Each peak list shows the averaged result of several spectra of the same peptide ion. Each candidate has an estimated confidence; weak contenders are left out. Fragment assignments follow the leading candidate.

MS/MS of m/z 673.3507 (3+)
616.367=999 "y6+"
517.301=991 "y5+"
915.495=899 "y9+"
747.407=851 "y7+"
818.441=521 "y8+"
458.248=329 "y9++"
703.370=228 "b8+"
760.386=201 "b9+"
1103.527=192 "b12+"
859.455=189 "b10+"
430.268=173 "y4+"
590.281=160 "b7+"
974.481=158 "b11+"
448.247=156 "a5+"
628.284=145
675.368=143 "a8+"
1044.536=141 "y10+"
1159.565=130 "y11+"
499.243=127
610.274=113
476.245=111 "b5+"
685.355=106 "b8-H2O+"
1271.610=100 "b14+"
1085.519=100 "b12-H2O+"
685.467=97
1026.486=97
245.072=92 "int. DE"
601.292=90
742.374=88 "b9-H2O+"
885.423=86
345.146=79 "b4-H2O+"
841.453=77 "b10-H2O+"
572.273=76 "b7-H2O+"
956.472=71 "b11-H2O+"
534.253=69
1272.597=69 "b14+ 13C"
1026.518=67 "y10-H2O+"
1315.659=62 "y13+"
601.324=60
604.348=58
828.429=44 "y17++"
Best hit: AFSGLGGLGVDEPAMVSALAR (99%)
Matched intensity: 89%

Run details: Sampled organism(s): Zea mays. The peptide ions were fragmented by CID.